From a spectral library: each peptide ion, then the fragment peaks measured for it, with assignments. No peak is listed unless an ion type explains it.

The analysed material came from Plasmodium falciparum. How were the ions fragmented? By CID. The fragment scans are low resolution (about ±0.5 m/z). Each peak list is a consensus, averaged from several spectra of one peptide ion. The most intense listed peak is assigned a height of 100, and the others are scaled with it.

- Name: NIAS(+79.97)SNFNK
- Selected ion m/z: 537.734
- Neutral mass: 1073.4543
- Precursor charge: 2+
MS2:
200.13;30 a2
228.10;25 b2
261.09;3 y2
281.12;13 b3-H2O
299.03;12 b3
368.19;1 b4-H3PO4
408.27;4 y3
609.31;3 y5
610.29;1 y5 isotope
678.33;4 y6-H3PO4
716.26;2 b7-H3PO4
749.34;42 y7-H3PO4
750.31;14 y7-H3PO4 isotope
776.33;17 y6
777.44;6 y6 isotope
814.17;3 b7
830.39;3 b8-H3PO4
847.30;100 y7
848.30;36 y7 isotope
928.40;3 b8
Estimated probability: 90%
Also possible: NIASS(+79.97)NFNK - 5%

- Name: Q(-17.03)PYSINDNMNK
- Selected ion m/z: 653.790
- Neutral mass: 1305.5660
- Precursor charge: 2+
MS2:
261.15;9 y2
344.28;5 a3
392.27;8 y3
441.27;13 b4-H2O
506.14;12 y4
645.02;62 p-H2O++
686.51;8 b6
718.28;12 y6-NH3
719.14;5 y6-NH3 isotope
735.36;100 y6
736.31;14 y6 isotope
801.26;8 b7
848.49;9 y7
849.46;4 y7 isotope
915.44;6 b8
918.38;7 y8-NH3
935.34;34 y8
936.53;6 y8 isotope
1046.61;13 b9
Estimated probability: 99%

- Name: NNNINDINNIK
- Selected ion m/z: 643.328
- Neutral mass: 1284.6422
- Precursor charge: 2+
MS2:
212.02;3 b2-NH3
229.01;7 b2
260.23;4 y2
326.19;9 b3-NH3
343.13;10 b3
374.24;8 y3
428.19;7 a4
439.26;3 b4-NH3
456.28;27 b4
471.33;3 y4-NH3
488.42;34 y4
489.31;7 y4 isotope
570.08;9 b5
586.44;7 y10++
601.44;10 y5
602.55;5 y5 isotope
634.79;100 p-H2O++
668.34;5 b6-NH3
685.39;4 b6
716.44;12 y6
717.41;6 y6 isotope
781.37;15 b7-NH3
782.24;5 b7-NH3 isotope
798.28;8 b7
813.43;4 y7-NH3
830.42;61 y7
831.46;33 y7 isotope
895.37;4 b8-NH3
912.53;3 b8
943.44;19 y8
944.60;11 y8 isotope
1026.38;4 b9
1057.56;17 y9
1058.55;8 y9 isotope
1122.48;11 b10-NH3
1123.50;6 b10-NH3 isotope
1139.44;9 b10
1140.53;4 b10 isotope
Estimated probability: 99%